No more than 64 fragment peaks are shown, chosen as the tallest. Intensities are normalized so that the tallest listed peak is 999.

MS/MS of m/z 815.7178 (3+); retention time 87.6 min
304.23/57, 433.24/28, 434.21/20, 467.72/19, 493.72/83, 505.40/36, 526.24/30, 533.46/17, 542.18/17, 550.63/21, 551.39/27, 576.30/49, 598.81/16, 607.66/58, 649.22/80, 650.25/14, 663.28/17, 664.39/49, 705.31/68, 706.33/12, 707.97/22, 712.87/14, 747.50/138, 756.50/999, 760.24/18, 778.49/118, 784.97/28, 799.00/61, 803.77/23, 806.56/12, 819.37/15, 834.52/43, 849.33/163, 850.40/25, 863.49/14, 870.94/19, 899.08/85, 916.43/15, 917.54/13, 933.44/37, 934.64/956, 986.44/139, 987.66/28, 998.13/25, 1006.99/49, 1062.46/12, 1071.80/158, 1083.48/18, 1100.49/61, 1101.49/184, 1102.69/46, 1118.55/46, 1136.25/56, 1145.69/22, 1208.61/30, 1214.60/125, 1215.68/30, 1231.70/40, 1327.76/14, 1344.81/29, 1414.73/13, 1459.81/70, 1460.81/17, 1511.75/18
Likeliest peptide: [TMT6plex]-GFAAENDPSILDHAESEEER (0.99)
PTMs: a TMT 6/10/11-plex tag on the N-terminus; Backbone bonds with an ion: 15 of 19; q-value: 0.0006; From protein: Adenosylhomocysteinase (PAPYR_7721, A0ABQ8UEP3); Protein positions: 141-160; Protein's organism: Paratrimastix pyriformis; Neutral mass: 2444.132 Da; Residues the ladder does not order: G1-A3, N6-D7, S16-E17
Explained peaks:
mz,ion
304.23,y(2)
433.24,y(3)
649.22,y(5)
778.49,y(6)
849.33,y(7)
986.44,y(8)
493.72,y(8)^2
1101.49,y(9)
551.39,y(9)^2
1214.60,y(10)
1414.73,y(12)
707.97,y(12)^2
1511.75,y(13)
756.50,y(13)^2
505.40,b(3)
576.30,b(4)
705.31,b(5)
934.64,b(7)
1118.55,b(9)
1231.70,b(10)
1344.81,b(11)
1459.81,b(12)
799.00,b(13)^2
834.52,b(14)^2
899.08,b(15)^2
1071.80,b(18)^2
1136.25,b(19)^2
747.50,y(13)-18^2
1100.49,b(9)-18
933.44,b(16)-18^2
650.25,y(5)+i
706.33,b(5)+i
850.40,y(7)+i
1215.68,y(10)+i
1460.81,b(12)+i

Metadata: Source species: Paratrimastix pyriformis. Sample details: material: cells; tmt channels: differential centrifugation subcellular fractions (LOPIT). The enzyme used for digestion was trypsin. Run on Orbitrap Fusion, fragmented with CID. MS2 resolution: low (0.5 m/z tolerance).